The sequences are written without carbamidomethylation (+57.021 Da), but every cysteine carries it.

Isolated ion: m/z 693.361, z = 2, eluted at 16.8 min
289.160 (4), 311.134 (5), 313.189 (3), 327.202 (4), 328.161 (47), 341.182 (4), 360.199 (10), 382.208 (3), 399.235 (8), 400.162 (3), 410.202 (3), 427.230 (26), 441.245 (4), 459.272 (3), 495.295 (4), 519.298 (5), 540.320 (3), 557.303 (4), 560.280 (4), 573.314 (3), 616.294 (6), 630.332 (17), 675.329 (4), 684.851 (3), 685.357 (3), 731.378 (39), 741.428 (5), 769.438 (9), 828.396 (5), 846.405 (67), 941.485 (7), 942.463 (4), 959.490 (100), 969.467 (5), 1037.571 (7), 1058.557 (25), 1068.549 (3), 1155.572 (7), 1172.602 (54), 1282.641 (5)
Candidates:
- NVNVLDTGNVANR 99%
Elemental formula: C56H96N20O21 | Monoisotopic mass: 1384.7059 Da | Backbone bonds with an ion: 10 of 12 | Measured neutral mass: 1384.707 Da | Stretches of unproven order: N1-V2, N12-R13
Fragment matches:
289.160 4 y2
311.134 5 b3-NH3
313.189 3 int. VNV
327.202 4 int. NVL
328.161 47 b3
341.182 4 none
360.199 10 y3
382.208 3 none
399.235 8 a4
400.162 3 none
410.202 3 b4-NH3
427.230 26 b4
441.245 4 none
459.272 3 y4
495.295 4 none
519.298 5 none
540.320 3 none
557.303 4 none
560.280 4 none
573.314 3 y5
616.294 6 none
630.332 17 y6
675.329 4 none
684.851 3 p-NH3 2+
685.357 3 p-NH3 2+ isotope
731.378 39 y7
741.428 5 none
769.438 9 none
828.396 5 y8-H2O
846.405 67 y8
941.485 7 y9-H2O
942.463 4 y9-NH3
959.490 100 y9
969.467 5 none
1037.571 7 none
1058.557 25 y10
1068.549 3 none
1155.572 7 y11-NH3
1172.602 54 y11
1282.641 5 none

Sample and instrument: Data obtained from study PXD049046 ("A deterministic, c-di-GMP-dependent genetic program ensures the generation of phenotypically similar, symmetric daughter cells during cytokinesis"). This one is from Myxococcus xanthus. Recorded for this sample: material: cells; treatment: biotin 100 µM and cephalexin 35 µg/ml; time: 4 h; medium: 1% CTT liquid medium; extract: streptavidin enrichment of biotinylated proteins, on-bead tryptic digest. Digestion of the proteins employed trypsin. Note that the data were acquired on Orbitrap Exploris 480 with HCD fragmentation.